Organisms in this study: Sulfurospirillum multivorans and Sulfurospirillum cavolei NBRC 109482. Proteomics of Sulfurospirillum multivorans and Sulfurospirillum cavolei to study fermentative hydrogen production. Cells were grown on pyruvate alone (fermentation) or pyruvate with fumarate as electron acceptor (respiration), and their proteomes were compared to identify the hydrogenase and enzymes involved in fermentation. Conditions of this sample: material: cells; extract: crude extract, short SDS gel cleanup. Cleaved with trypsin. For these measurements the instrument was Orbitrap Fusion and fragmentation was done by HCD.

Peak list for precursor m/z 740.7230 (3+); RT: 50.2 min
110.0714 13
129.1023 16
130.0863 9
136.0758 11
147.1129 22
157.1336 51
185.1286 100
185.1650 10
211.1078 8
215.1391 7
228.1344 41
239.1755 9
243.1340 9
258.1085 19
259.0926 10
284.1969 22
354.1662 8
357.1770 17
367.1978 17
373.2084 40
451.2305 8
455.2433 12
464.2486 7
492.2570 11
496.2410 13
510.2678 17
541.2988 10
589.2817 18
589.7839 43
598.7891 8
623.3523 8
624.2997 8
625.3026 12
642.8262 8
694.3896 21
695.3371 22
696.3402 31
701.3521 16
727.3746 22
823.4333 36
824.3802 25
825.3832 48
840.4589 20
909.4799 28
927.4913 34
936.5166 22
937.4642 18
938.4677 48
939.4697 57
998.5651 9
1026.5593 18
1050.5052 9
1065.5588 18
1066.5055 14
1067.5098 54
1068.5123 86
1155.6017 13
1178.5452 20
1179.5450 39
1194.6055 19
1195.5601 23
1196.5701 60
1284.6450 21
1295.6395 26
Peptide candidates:
1) VIRNDELSVEEIEALHPEK [confident, 99%]
Molecular formula: C96H158N26O34
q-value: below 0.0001
Precursor neutral mass: 2219.147 Da
Residues whose order the peaks leave open: V1-E6, P17-E18
Annotated peaks:
| m/z | ion |
|---|---|
| 147.1129 | y1 |
| 373.2084 | y3 |
| 510.2678 | y4 |
| 623.3523 | y5 |
| 694.3896 | y6 |
| 823.4333 | y7 |
| 936.5166 | y8 |
| 1065.5588 | y9 |
| 1194.6055 | y10 |
| 727.3746 | b6 |
| 840.4589 | b7 |
| 927.4913 | b8 |
| 464.2486 | b8++ |
| 1026.5593 | b9 |
| 1155.6017 | b10 |
| 1284.6450 | b11 |
| 642.8262 | b11++ |
| 129.1023 | y1-H2O |
| 130.0863 | y1-NH3 |
| 492.2570 | y4-H2O |
| 909.4799 | b8-H2O |
| 455.2433 | b8-H2O++ |
| 185.1650 | a2 |
| 998.5651 | a9 |
| 451.2305 | int. EALH |
| 110.0714 | immonium H |